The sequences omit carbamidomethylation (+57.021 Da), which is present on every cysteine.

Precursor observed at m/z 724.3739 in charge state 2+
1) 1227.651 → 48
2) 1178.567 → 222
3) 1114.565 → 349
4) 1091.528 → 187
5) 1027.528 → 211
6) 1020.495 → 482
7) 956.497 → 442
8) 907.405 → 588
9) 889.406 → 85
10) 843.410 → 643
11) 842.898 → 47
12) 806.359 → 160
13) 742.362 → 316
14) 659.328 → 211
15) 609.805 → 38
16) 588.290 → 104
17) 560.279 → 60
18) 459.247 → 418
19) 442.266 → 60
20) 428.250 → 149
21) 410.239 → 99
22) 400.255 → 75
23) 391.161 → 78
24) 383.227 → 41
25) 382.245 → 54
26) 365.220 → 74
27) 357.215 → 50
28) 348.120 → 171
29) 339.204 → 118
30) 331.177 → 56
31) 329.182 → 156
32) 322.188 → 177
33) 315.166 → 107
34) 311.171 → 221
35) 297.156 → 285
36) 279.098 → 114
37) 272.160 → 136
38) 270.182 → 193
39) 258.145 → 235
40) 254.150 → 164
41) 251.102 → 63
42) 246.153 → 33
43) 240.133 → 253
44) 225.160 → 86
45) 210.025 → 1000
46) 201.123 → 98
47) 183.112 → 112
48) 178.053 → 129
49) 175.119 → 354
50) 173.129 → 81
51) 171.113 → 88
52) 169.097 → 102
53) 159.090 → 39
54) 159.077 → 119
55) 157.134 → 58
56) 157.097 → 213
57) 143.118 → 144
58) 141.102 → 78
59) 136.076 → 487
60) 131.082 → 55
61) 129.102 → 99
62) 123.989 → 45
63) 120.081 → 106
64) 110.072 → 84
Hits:
  VGLSALTM(ox)AEHFR, 0.99
Modifications: oxidation on M8; Formula: C63H102N18O19S; Error: +3.0 ppm; Bonds covered: 11 of 12; Organism: Synechococcus elongatus; Neutral mass: 1446.733 Da; Residues whose order the peaks leave open: V1-G2
Matched peaks: {"immonium H": 110.072, "immonium F": 120.081, "a2": 129.102, "b2": 157.097, "y1": 175.119, "int. GLS-H2O": 240.133, "int. LSA-H2O": 254.150, "int. GLS": 258.145, "b3": 270.182, "int. LSA": 272.160, "y2": 322.188, "int. GLSA": 329.182, "b4-H2O": 339.204, "b4": 357.215, "a5": 400.255, "b5-H2O": 410.239, "b5": 428.250, "y3": 459.247, "y4": 588.290, "y5": 659.328, "y6-CH4SO": 742.362, "y6": 806.359, "y7-CH4SO": 843.410, "y7-H2O": 889.406, "y7": 907.405, "y8-CH4SO": 956.497, "y8": 1020.495, "y9-CH4SO": 1027.528, "y9": 1091.528, "y10-CH4SO": 1114.565, "y10": 1178.567, "y11-CH4SO": 1227.651}

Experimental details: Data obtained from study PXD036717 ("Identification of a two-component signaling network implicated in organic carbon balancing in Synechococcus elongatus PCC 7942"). The sample under study is from Synechococcus elongatus PCC 7942 = FACHB-805. The study looks for two-component signaling proteins in Synechococcus elongatus PCC 7942 that may sense sugar or energy status, using a strain engineered to export sucrose (CscB-SPS). Proximity labeling with APEX2 fused to RpaA, CikB, ManS or NblS mapped the protein interactors of each factor against the parent strain without the fusion. The runs here are combined search outputs for each bait-versus-control comparison. The sample: strain: PCC 7942; material: cells; genotype: sucrose export strain (CscB-SPS); extract: streptavidin-enriched biotinylated proteins; comparison: RpaA-APEX2 bait versus parent strain without fusion. Protease: trypsin. The instrument used was Q Exactive. These are deconvoluted peaks, so an ion of higher charge, the precursor included, can appear at its 1+ m/z.